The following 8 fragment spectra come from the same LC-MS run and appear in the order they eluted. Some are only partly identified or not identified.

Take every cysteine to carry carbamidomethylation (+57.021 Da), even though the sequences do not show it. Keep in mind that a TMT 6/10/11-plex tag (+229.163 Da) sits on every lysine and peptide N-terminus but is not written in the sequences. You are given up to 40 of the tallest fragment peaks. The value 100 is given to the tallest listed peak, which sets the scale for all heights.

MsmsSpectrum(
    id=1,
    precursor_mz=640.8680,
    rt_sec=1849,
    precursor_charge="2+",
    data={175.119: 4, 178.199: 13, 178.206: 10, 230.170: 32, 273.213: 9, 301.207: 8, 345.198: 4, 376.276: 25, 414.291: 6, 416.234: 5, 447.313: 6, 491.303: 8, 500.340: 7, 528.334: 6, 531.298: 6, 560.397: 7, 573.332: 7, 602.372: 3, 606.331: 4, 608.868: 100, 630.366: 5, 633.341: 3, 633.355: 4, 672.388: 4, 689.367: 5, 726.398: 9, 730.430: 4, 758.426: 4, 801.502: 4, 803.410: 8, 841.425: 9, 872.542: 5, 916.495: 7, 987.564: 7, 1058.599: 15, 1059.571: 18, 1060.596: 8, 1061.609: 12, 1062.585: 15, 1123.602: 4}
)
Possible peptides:
#1 DSVVQM[Oxidation]K 80%
Peak annotations: 376.276 -> y1; 345.198 -> b1; 531.298 -> b3; 630.366 -> b4; 758.426 -> b5; 633.355 -> y3-H2O; 872.542 -> y6-CH4SO; 602.372 -> a4; 730.430 -> a5; 608.868 -> precursor-CH4SO(2+); 230.170 -> cleaved tag

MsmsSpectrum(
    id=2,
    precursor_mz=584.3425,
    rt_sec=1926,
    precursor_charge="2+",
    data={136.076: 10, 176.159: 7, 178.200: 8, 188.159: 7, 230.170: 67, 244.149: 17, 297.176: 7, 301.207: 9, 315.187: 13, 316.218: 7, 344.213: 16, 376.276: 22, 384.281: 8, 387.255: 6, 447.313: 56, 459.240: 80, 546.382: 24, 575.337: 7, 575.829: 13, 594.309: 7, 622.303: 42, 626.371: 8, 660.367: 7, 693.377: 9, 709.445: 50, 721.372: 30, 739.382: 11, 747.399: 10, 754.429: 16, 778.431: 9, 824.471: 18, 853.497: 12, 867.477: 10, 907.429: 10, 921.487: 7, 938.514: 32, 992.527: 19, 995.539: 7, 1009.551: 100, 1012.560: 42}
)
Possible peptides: unknown

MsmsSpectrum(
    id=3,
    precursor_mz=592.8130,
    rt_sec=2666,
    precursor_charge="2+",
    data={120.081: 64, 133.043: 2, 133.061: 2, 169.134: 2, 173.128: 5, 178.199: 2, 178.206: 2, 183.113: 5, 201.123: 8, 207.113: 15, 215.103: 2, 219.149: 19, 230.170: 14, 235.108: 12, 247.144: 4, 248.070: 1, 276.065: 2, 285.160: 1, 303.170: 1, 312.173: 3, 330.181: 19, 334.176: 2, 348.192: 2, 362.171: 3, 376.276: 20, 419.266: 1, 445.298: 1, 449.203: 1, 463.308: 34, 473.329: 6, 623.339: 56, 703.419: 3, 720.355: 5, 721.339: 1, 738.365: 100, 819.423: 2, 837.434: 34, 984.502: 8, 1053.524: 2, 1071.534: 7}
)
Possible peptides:
#1 M[Oxidation]GGACSK 40%
Peak annotations: 376.276 -> y1; 463.308 -> y2; 623.339 -> y3; 445.298 -> y2-H2O; 133.043 -> C(cam) immonium; 230.170 -> cleaved tag

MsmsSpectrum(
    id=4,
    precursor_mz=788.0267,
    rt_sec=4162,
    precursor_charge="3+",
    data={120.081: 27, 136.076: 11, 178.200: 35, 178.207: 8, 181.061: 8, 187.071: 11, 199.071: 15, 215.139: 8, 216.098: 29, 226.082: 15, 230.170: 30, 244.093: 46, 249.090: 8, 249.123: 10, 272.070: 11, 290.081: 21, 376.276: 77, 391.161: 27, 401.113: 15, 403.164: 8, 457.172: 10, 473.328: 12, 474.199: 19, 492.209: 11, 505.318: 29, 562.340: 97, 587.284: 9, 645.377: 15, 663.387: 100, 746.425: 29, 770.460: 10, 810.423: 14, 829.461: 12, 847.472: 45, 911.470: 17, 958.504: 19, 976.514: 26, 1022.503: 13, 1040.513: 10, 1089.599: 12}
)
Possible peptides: none found

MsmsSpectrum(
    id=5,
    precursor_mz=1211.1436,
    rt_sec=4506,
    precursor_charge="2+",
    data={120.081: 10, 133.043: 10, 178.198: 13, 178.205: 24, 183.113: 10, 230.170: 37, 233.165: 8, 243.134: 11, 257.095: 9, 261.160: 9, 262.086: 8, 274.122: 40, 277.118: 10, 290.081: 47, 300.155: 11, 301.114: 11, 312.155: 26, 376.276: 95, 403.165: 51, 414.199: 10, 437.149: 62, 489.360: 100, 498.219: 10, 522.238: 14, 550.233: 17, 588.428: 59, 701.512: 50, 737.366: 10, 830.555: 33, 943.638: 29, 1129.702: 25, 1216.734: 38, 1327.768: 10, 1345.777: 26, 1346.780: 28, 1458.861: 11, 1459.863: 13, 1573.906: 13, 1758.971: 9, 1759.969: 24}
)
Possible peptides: none found

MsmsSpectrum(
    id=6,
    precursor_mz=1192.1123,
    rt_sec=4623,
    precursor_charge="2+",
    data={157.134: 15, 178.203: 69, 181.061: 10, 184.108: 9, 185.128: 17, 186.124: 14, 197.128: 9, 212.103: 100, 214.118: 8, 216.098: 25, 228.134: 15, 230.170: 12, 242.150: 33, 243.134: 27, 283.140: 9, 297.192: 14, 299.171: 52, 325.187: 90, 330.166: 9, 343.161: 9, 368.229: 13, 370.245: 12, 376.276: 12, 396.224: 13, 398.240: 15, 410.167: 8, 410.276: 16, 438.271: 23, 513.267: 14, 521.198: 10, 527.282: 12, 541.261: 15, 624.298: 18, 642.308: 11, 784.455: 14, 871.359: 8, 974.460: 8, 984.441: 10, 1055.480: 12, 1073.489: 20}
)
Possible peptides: no reliable match

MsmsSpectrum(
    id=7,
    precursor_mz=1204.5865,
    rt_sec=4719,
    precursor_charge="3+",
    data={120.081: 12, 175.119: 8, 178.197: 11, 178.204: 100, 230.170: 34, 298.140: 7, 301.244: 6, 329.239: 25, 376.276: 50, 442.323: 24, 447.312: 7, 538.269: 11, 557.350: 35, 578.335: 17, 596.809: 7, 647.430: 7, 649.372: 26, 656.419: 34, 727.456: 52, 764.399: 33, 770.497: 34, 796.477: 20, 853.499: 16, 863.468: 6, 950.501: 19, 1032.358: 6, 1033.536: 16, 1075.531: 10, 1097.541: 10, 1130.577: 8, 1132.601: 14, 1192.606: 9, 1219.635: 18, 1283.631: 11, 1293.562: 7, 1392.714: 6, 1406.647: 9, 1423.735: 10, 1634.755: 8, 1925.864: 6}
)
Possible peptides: not identified

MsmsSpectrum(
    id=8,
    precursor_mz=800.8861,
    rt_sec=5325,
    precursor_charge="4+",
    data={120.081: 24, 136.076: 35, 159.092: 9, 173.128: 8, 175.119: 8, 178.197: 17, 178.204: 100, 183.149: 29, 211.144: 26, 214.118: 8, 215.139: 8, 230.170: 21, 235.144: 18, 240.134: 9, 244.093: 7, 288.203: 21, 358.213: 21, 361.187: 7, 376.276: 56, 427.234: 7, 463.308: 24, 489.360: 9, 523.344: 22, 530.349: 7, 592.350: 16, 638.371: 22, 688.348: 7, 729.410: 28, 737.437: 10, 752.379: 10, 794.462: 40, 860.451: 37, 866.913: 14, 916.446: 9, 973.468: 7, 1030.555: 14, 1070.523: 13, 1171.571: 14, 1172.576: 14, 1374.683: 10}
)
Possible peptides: unassigned

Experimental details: The sample analysed here came from Mus musculus. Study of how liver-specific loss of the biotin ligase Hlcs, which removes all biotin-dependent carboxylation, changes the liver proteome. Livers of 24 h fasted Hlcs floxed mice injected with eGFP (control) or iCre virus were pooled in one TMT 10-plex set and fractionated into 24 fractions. Experimental condition: run type: fraction series; material: liver; genotype: Hlcs floxed; time: 24 h fasted; tmt mix: eGFP-injected control and iCre-injected Hlcs liver knockout; fraction: 14. The digestion used trypsin. Mass spectrometer Orbitrap Fusion Lumos, fragmentation HCD.